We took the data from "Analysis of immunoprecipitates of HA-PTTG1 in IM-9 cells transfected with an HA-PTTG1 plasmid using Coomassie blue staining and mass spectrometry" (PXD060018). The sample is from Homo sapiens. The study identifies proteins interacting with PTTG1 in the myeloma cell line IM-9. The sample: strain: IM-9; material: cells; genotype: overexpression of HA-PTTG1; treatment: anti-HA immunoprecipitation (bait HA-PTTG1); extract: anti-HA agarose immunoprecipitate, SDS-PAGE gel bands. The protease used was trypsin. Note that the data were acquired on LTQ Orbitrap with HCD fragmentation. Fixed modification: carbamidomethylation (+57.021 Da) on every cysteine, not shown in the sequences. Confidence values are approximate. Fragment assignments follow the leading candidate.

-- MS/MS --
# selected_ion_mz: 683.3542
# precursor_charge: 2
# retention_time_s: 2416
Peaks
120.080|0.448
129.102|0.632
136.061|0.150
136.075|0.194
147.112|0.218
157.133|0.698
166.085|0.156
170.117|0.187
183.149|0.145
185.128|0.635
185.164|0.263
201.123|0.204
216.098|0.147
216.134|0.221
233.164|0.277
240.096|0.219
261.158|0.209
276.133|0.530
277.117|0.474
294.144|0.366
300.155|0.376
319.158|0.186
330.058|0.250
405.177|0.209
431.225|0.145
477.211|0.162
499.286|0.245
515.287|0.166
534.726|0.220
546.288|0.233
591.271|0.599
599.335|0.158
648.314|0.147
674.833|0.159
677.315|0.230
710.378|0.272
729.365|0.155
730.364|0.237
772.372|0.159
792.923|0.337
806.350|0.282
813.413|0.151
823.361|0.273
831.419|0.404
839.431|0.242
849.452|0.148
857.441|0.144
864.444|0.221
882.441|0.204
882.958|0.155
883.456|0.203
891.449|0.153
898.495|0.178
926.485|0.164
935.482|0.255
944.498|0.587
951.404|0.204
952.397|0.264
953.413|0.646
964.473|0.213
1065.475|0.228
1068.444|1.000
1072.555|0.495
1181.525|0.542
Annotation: Imm-F (120.080); y1 (166.085); b2 (216.134); y2-H2O (276.133); y2-NH3 (277.117); y2 (294.144); int(LGE) (300.155); y3-NH3 (405.177); b5 (515.287); p-NH3(2+) (674.833); b7 (730.364); b8-H2O (813.413); b8 (831.419); b9-H2O (926.485); b9 (944.498); b10 (1072.555)
Suggested sequence: SKLGESQTLQQF (99%)
Modified residues: none
Precursor error: +0.2 ppm
Explained intensity: 28%
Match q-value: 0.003
Protein's organism: Homo sapiens
Specificity: one end was not made by the enzyme